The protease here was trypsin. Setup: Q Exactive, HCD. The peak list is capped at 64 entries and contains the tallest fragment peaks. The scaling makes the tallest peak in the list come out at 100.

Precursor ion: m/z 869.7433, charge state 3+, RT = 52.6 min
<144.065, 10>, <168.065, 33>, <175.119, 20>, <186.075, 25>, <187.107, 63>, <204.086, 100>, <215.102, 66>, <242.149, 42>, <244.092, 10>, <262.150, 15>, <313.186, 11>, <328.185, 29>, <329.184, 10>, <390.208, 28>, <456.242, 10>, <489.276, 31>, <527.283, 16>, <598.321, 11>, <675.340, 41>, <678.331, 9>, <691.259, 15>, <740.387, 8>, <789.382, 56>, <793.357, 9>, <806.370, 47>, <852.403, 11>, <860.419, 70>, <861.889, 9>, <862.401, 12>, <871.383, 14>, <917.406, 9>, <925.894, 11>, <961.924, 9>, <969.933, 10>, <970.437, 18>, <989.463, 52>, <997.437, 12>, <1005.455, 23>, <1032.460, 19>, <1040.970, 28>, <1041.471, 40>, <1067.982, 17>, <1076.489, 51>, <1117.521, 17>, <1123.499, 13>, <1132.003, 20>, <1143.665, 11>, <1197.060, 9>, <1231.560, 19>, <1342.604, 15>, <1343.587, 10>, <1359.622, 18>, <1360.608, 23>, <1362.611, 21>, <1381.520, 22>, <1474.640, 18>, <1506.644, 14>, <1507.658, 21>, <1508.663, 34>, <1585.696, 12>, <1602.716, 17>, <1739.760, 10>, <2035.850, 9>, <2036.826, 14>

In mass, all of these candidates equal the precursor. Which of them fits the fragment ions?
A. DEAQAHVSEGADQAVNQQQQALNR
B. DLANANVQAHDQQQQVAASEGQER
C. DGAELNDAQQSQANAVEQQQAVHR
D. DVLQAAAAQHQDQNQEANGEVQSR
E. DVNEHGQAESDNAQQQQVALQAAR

Final answer: D, DVLQAAAAQHQDQNQEANGEVQSR.

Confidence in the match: 99%
Annotated peaks: 175.119 y1, 262.150 y2, 390.208 y3, 489.276 y4, 675.340 y6, 789.382 y7, 860.419 y8, 989.463 y9, 1117.521 y10, 1231.560 y11, 1359.622 y12, 1474.640 y13, 1602.716 y14, 1739.760 y15, 969.933 y17++, 1005.455 y18++, 1040.970 y19++, 1076.489 y20++, 1197.060 y22++, 215.102 b2, 328.185 b3, 456.242 b4, 527.283 b5, 598.321 b6, 740.387 b8, 1342.604 y12-NH3, 925.894 y16-NH3++, 1032.460 y19-NH3++, 1067.982 y20-NH3++, 1132.003 y21-NH3++, 187.107 a2, 242.149 int(LQ), 244.092 int(QD), 313.186 int(LQA), 970.437 y17++ 13C, 1041.471 y19++ 13C